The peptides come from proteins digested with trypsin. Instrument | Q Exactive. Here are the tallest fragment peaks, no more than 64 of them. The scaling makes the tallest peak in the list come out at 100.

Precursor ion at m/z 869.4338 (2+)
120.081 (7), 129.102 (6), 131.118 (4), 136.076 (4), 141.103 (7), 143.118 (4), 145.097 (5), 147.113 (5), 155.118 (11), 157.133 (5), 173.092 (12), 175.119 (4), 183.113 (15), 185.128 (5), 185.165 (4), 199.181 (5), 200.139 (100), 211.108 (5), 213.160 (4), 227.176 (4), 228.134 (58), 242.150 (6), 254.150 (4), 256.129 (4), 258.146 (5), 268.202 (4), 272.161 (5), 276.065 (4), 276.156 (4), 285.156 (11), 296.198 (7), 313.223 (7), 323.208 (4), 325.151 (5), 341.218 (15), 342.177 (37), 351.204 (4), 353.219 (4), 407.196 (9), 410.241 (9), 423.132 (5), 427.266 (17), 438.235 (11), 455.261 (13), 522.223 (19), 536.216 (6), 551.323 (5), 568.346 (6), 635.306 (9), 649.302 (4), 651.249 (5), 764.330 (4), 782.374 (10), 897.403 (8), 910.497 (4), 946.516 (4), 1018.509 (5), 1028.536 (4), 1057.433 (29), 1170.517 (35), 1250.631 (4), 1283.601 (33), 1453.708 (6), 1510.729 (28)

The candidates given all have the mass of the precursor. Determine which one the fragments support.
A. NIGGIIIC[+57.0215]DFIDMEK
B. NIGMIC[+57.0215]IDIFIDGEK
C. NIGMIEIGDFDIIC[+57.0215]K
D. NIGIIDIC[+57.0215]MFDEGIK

NIGGIIIC[+57.0215]DFIDMEK, choice A. Counting the matched b and y ions gives 17 for A, 6 for B, 5 for C and 5 for D.

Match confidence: 0.99
Fragment ions: 200.14 [a2]; 228.13 [b2]; 342.18 [b4]; 1170.52 [y9]; 1283.60 [y10]; 1057.43 [y8]; 1510.73 [y13]; 522.22 [y4]; 427.27 [a5]; 341.22 [IGGI internal]; 455.26 [b5]; 285.16 [b3]; 438.24 [b5-NH3]; 782.37 [y6]; 407.20 [y3]; 635.31 [y5]; 897.40 [y7]; 120.08 [imm F]; 568.35 [b6]; 536.22 [IC[+57.0215]DF internal]; 129.10 [y1-H2O]; 1453.71 [y12]; 423.13 [C[+57.0215]DF internal]; 325.15 [b4-NH3]; 258.15 [y2-H2O]; 211.11 [b2-NH3]; 551.32 [b6-NH3]; 147.11 [y1]; 199.18 [II-CO internal]; 276.07 [C[+57.0215]D internal]; 276.16 [y2]; 227.18 [II internal]